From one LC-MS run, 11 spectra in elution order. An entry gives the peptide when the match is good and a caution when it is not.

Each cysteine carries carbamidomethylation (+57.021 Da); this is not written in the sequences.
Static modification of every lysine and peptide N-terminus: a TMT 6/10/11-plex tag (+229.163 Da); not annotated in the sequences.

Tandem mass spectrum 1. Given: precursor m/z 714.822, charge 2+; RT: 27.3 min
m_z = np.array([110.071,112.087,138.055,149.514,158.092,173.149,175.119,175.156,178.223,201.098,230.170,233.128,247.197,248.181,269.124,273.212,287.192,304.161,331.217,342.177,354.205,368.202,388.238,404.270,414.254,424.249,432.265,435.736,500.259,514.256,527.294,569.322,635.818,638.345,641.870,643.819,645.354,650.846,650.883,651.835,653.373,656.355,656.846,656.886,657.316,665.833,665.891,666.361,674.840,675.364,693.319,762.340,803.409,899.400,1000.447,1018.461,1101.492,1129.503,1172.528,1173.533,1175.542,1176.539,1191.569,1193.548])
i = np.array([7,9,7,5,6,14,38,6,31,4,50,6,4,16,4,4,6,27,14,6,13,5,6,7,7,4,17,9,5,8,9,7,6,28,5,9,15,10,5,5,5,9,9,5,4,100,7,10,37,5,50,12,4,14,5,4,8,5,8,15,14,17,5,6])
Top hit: TTHS(+79.97)PYEER
Reliability: 99%
Formula: C55[13C]4H91N15[15N]O23P
Fragment assignments:
175.119 y1 +R
304.161 y2 +E
693.319 y5 +PYE
331.217 b1 +T
432.265 b2 +T
569.322 b3 +H
158.092 y1-NH3
762.340 y6-H3PO4
899.400 y7-H3PO4
1000.447 y8-H3PO4
414.254 b2-H2O
638.345 b4-H3PO4
368.202 b5-H3PO4²⁺
514.256 b7-H3PO4²⁺
404.270 a2
665.833 prec-H3PO4²⁺
110.071 imm(H)
112.087 imm(R-NH3)
230.170 tag ion

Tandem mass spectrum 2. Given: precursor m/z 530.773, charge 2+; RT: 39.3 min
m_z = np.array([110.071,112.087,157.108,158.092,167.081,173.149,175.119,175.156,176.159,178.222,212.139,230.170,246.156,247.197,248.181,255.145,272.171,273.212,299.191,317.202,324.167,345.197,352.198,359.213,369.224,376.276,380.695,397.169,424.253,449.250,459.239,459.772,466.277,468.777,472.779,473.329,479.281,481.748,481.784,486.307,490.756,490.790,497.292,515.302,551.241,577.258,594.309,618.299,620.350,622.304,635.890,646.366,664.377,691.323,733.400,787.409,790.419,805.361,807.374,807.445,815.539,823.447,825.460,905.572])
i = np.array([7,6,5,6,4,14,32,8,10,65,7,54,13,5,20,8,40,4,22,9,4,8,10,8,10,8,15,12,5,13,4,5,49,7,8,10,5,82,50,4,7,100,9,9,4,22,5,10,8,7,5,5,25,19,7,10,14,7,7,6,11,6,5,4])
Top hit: S(+79.97)PTPPPR
Reliability: 99%
Formula: C41[13C]4H75N11[15N]O15P
Fragment assignments:
175.119 y1 +R
272.171 y2 +P
369.224 y3 +P
466.277 y4 +P
664.377 y6 +PT
397.169 b1 +S(+79.97)
157.108 y1-H2O
158.092 y1-NH3
255.145 y2-NH3
352.198 y3-NH3
449.250 y4-NH3
646.366 y6-H2O
497.292 b3-H3PO4
577.258 b3-H2O
481.784 prec-H3PO4²⁺
112.087 imm(R-NH3)
230.170 tag ion

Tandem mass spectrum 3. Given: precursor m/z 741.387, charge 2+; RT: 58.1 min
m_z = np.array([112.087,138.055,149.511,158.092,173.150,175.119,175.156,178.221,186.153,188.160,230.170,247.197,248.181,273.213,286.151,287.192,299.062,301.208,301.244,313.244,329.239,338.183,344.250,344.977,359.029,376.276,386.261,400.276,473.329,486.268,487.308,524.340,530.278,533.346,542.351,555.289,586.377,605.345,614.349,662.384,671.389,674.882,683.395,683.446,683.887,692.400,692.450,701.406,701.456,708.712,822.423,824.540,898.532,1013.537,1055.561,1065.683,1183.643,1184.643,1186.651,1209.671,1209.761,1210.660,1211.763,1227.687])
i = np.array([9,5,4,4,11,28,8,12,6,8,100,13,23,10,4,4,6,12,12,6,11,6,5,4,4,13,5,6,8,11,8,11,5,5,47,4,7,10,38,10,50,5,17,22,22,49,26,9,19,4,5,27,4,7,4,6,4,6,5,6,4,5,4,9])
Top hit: VASVSRS(+79.97)PVDR
Reliability: 95%
Formula: C56[13C]4H106N18[15N]O22P
Fragment assignments:
175.119 y1 +R
486.268 y4 +PVD
329.239 b1 +V
400.276 b2 +A
487.308 b3 +S
586.377 b4 +V
158.092 y1-NH3
555.289 y5-H3PO4
1055.561 y10-H3PO4
898.532 b7-H3PO4
1209.671 b10-H3PO4
605.345 b10-H3PO4²⁺
301.244 a1
692.400 prec-H3PO4²⁺
112.087 imm(R-NH3)
230.170 tag ion

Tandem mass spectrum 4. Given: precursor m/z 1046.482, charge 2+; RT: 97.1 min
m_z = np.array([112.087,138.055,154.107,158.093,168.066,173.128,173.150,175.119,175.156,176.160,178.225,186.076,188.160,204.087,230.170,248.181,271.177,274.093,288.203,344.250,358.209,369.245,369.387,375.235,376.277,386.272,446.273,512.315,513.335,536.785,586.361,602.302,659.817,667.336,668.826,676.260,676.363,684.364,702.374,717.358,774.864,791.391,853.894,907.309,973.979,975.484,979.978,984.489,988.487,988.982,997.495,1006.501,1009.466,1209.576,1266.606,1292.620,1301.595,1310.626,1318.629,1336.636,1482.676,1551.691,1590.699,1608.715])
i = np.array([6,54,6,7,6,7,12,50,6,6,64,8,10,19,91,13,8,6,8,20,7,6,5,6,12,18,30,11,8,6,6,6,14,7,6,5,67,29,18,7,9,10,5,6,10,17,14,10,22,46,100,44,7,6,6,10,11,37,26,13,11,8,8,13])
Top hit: RGS(+79.97)GDTSISMDTEASIR
Reliability: 98%
Formula: C77[13C]4H140N24[15N]O35PS
Fragment assignments:
175.119 y1 +R
288.203 y2 +I
375.235 y3 +S
446.273 y4 +A
676.363 y6 +TE
791.391 y7 +D
1009.466 y9 +SM
1209.576 y11 +SI
1310.626 y12 +T
1482.676 y14 +GD
386.272 b1 +R
158.093 y1-NH3
271.177 y2-NH3
358.209 y3-NH3
1292.620 y12-H2O
1551.691 y15-H3PO4
1608.715 y16-H3PO4
512.315 b3-H3PO4
684.364 b5-H3PO4
536.785 b9-H3PO4²⁺
602.302 b10-H3PO4²⁺
1318.629 b11-H3PO4
659.817 b11-H3PO4²⁺
774.864 b13-H3PO4²⁺
853.894 b15-H3PO4²⁺
997.495 prec-H3PO4²⁺
112.087 imm(R-NH3)
230.170 tag ion

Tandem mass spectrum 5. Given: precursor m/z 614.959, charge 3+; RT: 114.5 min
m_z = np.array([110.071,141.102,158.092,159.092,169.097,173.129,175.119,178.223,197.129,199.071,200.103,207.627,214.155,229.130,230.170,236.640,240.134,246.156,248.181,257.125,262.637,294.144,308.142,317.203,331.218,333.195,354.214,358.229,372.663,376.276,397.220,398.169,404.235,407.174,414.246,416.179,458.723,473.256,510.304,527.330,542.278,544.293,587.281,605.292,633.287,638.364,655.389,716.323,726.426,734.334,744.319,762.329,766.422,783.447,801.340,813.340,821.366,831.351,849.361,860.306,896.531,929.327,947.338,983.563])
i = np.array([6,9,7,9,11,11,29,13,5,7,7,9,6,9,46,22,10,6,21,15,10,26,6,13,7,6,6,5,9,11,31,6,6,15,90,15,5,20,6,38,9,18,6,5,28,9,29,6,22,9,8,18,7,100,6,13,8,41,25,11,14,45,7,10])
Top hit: SSS(+79.97)CESLGAQLPAAR
Reliability: 95%
Formula: C69[13C]4H125N21[15N]O29PS
Fragment assignments:
175.119 y1 +R
246.156 y2 +A
414.246 y4 +PA
207.627 y4²⁺
527.330 y5 +L
655.389 y6 +Q
726.426 y7 +A
783.447 y8 +G
896.531 y9 +L
983.563 y10 +S
317.203 b1 +S
404.235 b2 +S
860.306 b5 +S(+79.97)CE
947.338 b6 +S
158.092 y1-NH3
229.130 y2-NH3
397.220 y4-NH3
510.304 y5-NH3
638.364 y6-NH3
766.422 y8-NH3
473.256 b3-H3PO4
633.287 b4-H3PO4
762.329 b5-H3PO4
849.361 b6-H3PO4
929.327 b6-H2O
141.102 internal PA-CO
169.097 internal PA
200.103 internal AQ
240.134 internal PAA
257.125 internal GAQ
230.170 tag ion

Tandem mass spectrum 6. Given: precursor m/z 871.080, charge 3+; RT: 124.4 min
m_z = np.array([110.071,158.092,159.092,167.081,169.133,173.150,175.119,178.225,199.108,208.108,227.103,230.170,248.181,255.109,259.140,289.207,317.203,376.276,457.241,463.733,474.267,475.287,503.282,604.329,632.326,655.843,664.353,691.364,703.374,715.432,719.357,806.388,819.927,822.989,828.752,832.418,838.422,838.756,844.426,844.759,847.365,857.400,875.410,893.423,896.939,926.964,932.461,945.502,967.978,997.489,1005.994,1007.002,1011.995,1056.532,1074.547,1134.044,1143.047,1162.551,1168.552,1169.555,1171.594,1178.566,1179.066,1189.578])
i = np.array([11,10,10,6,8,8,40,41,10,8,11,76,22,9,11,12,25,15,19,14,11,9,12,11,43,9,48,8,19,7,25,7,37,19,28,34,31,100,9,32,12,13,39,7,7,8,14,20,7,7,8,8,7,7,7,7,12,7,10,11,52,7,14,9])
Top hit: SWESSS(+79.97)PVDRPELEAASPTTR
Reliability: 98%
Formula: C105[13C]4H173N29[15N]O42P
Fragment assignments:
175.119 y1 +R
474.267 y4 +PTT
703.374 y7 +AAS
832.418 y8 +E
945.502 y9 +L
1074.547 y10 +E
1171.594 y11 +P
664.353 y12²⁺ +R
819.927 y15²⁺ +PVD
317.203 b1 +S
503.282 b2 +W
632.326 b3 +E
719.357 b4 +S
806.388 b5 +S
158.092 y1-NH3
259.140 y2-NH3
457.241 y4-NH3
1056.532 y10-H2O
655.843 y12-NH3²⁺
1005.994 y19-H3PO4²⁺
875.410 b6-H3PO4
289.207 a1
475.287 a2
604.329 a3
691.364 a4
838.422 prec-H3PO4³⁺
199.108 internal PT
227.103 internal PE
159.092 imm(W)
230.170 tag ion

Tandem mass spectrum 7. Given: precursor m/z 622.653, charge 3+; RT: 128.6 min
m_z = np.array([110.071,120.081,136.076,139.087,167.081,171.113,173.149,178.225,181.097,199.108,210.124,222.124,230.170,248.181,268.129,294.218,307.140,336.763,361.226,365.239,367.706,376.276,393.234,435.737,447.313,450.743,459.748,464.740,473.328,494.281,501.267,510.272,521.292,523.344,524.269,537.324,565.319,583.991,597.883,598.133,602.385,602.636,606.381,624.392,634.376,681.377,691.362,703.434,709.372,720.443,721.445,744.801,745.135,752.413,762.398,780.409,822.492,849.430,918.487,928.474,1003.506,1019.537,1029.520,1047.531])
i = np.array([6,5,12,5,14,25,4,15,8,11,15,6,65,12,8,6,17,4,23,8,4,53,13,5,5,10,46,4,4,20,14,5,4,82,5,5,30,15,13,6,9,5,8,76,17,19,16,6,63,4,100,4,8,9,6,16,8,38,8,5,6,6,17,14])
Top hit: YTAGSAS(+79.97)PTPTFK
Reliability: 98%
Formula: C76[13C]8H131N16[15N]2O27P
Fragment assignments:
376.276 y1 +K
523.344 y2 +F
624.392 y3 +T
721.445 y4 +P
361.226 y4²⁺
822.492 y5 +T
393.234 b1 +Y
494.281 b2 +T
565.319 b3 +A
709.372 b5 +GS
780.409 b6 +A
606.381 y3-H2O
703.434 y4-H2O
691.362 b5-H2O
762.398 b6-H2O
849.430 b7-H3PO4
1047.531 b9-H3PO4
365.239 a1
537.324 a3
681.377 a5
752.413 a6
171.113 internal PT-CO
181.097 internal PT-H2O
199.108 internal PT
120.081 imm(F)
136.076 imm(Y)
230.170 tag ion

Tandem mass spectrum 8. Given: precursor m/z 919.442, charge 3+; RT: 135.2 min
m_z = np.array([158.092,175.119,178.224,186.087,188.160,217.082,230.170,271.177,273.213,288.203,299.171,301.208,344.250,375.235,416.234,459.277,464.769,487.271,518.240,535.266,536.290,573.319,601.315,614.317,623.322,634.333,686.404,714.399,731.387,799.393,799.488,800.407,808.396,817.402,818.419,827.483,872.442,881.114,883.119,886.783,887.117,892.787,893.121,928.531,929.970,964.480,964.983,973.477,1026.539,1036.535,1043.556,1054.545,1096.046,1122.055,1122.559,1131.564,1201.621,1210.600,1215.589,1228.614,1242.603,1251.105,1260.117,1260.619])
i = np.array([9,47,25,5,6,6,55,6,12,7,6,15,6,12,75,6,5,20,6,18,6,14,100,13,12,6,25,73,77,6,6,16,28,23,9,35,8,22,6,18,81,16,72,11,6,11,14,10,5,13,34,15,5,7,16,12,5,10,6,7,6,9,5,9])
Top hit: ADANLLTDTGTESS(+79.97)PRSPVCSLR
Reliability: 55%
Lower-ranked matches: ADANLLTDTGT(+79.97)ESSPRSPVCSLR, 20%; ADANLLTDT(+79.97)GTESSPRSPVCSLR, 10%; ADANLLTDTGTES(+79.97)SPRSPVCSLR, 10%
Fragment assignments for the leading candidate:
175.119 y1 +R
288.203 y2 +L
375.235 y3 +S
535.266 y4 +C
634.333 y5 +V
731.387 y6 +P
818.419 y7 +S
536.290 y9²⁺ +PR
301.208 b1 +A
416.234 b2 +D
487.271 b3 +A
601.315 b4 +N
714.399 b5 +L
827.483 b6 +L
928.531 b7 +T
1043.556 b8 +D
1201.621 b10 +TG
158.092 y1-NH3
271.177 y2-NH3
518.240 y4-NH3
800.407 y7-H2O
1054.545 y9-NH3
614.317 y11-H3PO4²⁺
808.396 y15-H3PO4²⁺
1122.055 y21-H3PO4²⁺
1026.539 b8-NH3
964.480 b17-H3PO4²⁺
273.213 a1
459.277 a3
573.319 a4
686.404 a5
799.488 a6
886.783 prec-H3PO4³⁺
186.087 internal AN
217.082 internal TD
299.171 internal ANL
230.170 tag ion
964.983 b17-H3PO4²⁺ 13C
1122.559 y21-H3PO4²⁺ 13C

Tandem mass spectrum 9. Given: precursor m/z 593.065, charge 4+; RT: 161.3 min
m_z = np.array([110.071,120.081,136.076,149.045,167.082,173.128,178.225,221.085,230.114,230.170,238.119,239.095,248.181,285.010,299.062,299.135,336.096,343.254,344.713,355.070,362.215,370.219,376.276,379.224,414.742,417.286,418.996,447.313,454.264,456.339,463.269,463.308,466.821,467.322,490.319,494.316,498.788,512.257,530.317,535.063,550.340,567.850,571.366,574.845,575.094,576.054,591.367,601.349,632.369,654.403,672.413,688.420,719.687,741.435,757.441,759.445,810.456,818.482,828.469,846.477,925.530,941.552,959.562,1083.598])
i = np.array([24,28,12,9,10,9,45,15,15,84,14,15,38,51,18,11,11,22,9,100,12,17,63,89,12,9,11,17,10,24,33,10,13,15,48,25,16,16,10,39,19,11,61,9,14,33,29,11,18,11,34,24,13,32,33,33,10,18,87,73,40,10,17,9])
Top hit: ILDTSSLTQSAPAS(+79.97)PTNK
Reliability: 99%
Formula: C93[13C]8H172N23[15N]2O37P
Fragment assignments:
376.276 y1 +K
490.319 y2 +N
591.367 y3 +T
688.420 y4 +P
344.713 y4²⁺
512.257 y7²⁺ +PAS(+79.97)
343.254 b1 +I
456.339 b2 +L
571.366 b3 +D
672.413 b4 +T
759.445 b5 +S
846.477 b6 +S
959.562 b7 +L
757.441 y5-H3PO4
379.224 y5-H3PO4²⁺
414.742 y6-H3PO4²⁺
925.530 y7-H3PO4
463.269 y7-H3PO4²⁺
498.788 y8-H3PO4²⁺
1083.598 y9-H3PO4
654.403 b4-H2O
741.435 b5-H2O
828.469 b6-H2O
941.552 b7-H2O
818.482 a6
230.114 internal TQ
336.096 internal PAS(+79.97)
230.170 tag ion

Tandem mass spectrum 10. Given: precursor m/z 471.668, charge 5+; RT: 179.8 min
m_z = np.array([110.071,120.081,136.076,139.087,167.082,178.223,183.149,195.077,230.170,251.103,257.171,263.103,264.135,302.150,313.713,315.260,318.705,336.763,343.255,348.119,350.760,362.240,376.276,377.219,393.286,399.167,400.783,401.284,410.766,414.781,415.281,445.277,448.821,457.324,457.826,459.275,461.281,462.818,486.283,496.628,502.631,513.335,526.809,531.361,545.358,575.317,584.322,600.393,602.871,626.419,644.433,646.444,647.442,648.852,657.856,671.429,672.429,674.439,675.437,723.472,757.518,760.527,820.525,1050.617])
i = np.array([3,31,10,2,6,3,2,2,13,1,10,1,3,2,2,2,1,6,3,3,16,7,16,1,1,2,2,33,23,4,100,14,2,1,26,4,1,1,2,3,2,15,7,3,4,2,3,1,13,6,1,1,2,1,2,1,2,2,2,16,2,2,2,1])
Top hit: LKELFDYS(+79.97)PPLHK
Reliability: 99%
Formula: C100[13C]12H176N20[15N]3O29P
Fragment assignments:
376.276 y1 +K
513.335 y2 +H
257.171 y2²⁺
626.419 y3 +L
313.713 y3²⁺
723.472 y4 +P
362.240 y4²⁺
820.525 y5 +P
410.766 y5²⁺
343.255 b1 +L
350.760 b2²⁺ +K
415.281 b3²⁺ +E
545.358 b5²⁺ +LF
602.871 b6²⁺ +D
445.277 y6-H3PO4²⁺
526.809 y7-H3PO4²⁺
584.322 y8-H3PO4²⁺
657.856 y9-H3PO4²⁺
462.818 b4-H2O²⁺
315.260 a1
263.103 internal FD
600.393 internal KEL
110.071 imm(H)
120.081 imm(F)
136.076 imm(Y)
230.170 tag ion

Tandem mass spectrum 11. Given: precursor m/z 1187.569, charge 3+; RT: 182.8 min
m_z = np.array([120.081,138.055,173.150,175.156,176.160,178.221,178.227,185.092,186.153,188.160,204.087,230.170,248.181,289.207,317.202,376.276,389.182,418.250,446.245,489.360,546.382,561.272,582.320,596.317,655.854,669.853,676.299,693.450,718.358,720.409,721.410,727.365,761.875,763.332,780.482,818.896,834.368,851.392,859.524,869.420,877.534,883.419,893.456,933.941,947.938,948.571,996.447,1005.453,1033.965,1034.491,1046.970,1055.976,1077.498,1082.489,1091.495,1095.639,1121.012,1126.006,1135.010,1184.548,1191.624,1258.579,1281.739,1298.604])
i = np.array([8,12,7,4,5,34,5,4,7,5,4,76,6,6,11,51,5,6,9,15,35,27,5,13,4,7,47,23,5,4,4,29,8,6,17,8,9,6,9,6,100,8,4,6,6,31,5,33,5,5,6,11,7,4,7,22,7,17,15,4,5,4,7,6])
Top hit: SEDDSAKFDS(+79.97)NEEDTASVFAPSFGLK
Reliability: 99%
Formula: C144[13C]12H238N32[15N]3O57P
Fragment assignments:
376.276 y1 +K
489.360 y2 +L
546.382 y3 +G
693.450 y4 +F
780.482 y5 +S
877.534 y6 +P
948.571 y7 +A
1095.639 y8 +F
1281.739 y10 +SV
317.202 b1 +S
446.245 b2 +E
561.272 b3 +D
676.299 b4 +D
763.332 b5 +S
834.368 b6 +A
1191.624 b7 +K
596.317 b7²⁺
669.853 b8²⁺ +F
727.365 b9²⁺ +D
859.524 y6-H2O
718.358 b9-H2O²⁺
761.875 b10-H3PO4²⁺
818.896 b11-H3PO4²⁺
883.419 b12-H3PO4²⁺
947.938 b13-H3PO4²⁺
1005.453 b14-H3PO4²⁺
1055.976 b15-H3PO4²⁺
1091.495 b16-H3PO4²⁺
1135.010 b17-H3PO4²⁺
1184.548 b18-H3PO4²⁺
289.207 a1
418.250 a2
185.092 internal PS
389.182 internal PSFG
120.081 imm(F)
230.170 tag ion

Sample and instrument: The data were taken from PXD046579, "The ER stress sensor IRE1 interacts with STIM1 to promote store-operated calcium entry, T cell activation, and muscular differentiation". The biological source of the sample is Mus musculus. Recorded for this sample: strain: mouse embryonic fibroblasts; material: cells; medium: 25 mM glucose medium; extract: Fe-NTA phosphopeptide enrichment; mixed genotypes: IRE1 knockout and IRE1 knockout with IRE1-HA re-expression. Proteolytic enzyme: trypsin. Acquisition details: instrument Orbitrap Fusion Lumos, fragmentation HCD.